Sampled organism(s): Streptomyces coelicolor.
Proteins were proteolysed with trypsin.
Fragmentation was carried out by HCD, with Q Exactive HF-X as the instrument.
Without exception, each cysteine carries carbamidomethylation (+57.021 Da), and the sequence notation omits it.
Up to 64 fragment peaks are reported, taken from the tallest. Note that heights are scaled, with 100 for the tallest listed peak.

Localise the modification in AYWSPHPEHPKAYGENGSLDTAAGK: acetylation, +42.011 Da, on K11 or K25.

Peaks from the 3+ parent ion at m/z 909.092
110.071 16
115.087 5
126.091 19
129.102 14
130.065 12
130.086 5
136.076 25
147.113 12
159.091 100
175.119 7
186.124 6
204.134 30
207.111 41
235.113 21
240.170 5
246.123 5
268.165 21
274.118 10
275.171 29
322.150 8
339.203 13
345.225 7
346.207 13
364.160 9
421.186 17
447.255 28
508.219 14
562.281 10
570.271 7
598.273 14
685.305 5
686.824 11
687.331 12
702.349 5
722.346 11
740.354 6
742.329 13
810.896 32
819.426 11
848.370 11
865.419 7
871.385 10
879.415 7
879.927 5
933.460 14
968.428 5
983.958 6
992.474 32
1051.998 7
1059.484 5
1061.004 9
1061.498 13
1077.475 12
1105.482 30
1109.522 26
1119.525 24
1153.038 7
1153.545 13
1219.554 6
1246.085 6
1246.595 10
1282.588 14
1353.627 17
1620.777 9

The modification must be on K11, not on K25, to fit y(2) at 204.134, y(3) at 275.171 and y(5) at 447.255. Site = K11; peptide = AYWSPHPEHPK(+42.01)AYGENGSLDTAAGK.

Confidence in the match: secure
Marked peaks:
110.071	H immonium
126.091	K(ac)-17 immonium
129.102	y(1)-18
130.086	y(1)-17
136.076	Y immonium
147.113	y(1)
159.091	W immonium
186.124	y(2)-18
204.134	y(2)
207.111	a(2)
240.170	int(PK(+42.01)-28)
246.123	int(WS-28)
268.165	int(PK(+42.01))
274.118	int(WS)
275.171	y(3)
322.150	int(SPH)
339.203	int(PK(+42.01)A)
346.207	y(4)
364.160	int(HPE)
421.186	b(3)
447.255	y(5)
508.219	b(4)
562.281	y(6)
598.273	int(PHPEH)
686.824	b(11)(2+)
687.331	b(11)(2+) iso1
722.346	b(12)(2+)
742.329	b(6)
810.896	y(16)(2+)
819.426	y(9)
879.415	y(17)(2+)
933.460	y(10)
968.428	b(8)
983.958	y(19)-17(2+)
992.474	y(19)(2+)
1051.998	y(20)-18(2+)
1061.004	y(20)(2+)
1061.498	y(20)(2+) iso1
1105.482	b(9)
1109.522	y(21)(2+)
1119.525	y(12)
1153.038	y(22)(2+)
1153.545	y(22)(2+) iso1
1246.085	y(23)(2+)
1246.595	y(23)(2+) iso1
1282.588	y(13)
1353.627	y(14)
1620.777	y(16)